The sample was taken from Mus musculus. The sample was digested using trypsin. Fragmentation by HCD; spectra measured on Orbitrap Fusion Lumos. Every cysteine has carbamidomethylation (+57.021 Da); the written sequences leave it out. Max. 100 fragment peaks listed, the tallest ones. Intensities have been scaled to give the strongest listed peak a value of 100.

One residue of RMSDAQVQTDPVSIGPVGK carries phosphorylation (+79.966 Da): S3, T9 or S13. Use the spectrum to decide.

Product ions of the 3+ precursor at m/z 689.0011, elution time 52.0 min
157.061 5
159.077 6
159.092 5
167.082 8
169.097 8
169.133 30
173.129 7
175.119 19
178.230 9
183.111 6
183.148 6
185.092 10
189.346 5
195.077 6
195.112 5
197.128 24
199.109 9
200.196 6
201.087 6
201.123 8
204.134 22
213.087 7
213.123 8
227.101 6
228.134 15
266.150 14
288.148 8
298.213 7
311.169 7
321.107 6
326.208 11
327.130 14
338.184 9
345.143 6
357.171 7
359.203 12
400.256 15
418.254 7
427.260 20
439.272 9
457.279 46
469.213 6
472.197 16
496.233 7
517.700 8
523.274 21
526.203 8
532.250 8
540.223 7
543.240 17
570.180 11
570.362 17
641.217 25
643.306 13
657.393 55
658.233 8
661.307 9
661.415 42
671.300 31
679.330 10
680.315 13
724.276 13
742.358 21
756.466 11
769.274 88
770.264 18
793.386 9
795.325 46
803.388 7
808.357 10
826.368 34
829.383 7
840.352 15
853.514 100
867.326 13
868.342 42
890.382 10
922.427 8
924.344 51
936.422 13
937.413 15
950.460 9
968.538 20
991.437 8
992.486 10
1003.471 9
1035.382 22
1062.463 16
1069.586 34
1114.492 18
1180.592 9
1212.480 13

Checked against b(6) at 769.274, b(7) at 868.342 and y(11) at 1069.586: S3 fits, no fit for T9. S3 fits y(7) at 657.393, b(6) at 769.274 and y(9) at 853.514; the alternative, S13, fails to. The site is S3, that is, RMS(+79.97)DAQVQTDPVSIGPVGK.

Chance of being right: 99%
Annotated peaks: y(9) at 853.514 | b(6) at 769.274 | y(7) at 657.393 | y(5) at 457.279 | b(7) at 868.342 | y(11) at 1069.586 | b(6)-H3PO4 at 671.300 | PV-CO internal at 169.133 | b(5) at 641.217 | PV internal at 197.128 | y(2) at 204.134 | y(10) at 968.538 | y(9) 2+ at 427.260 | b(10)-H3PO4 at 1114.492 | y(6) at 570.362 | b(5)-H3PO4 at 543.240 | b(4)-H3PO4 at 472.197 | y(4) at 400.256 | QV internal at 228.134 | QTD-H2O internal at 327.130 | b(10) at 1212.480 | b(4) at 570.180 | y(8) at 756.466 | DP-CO internal at 185.092 | b(17)-H2O 2+ at 922.427 | b(2) at 288.148 | SI internal at 201.123 | DP internal at 213.087 | b(3)-H3PO4 at 357.171 | b(9)-H2O 2+ at 540.223 | y(9)-H2O 2+ at 418.254 | SI-CO internal at 173.129 | b(5) 2+ at 321.107 | QTD internal at 345.143 | SI-H2O internal at 183.111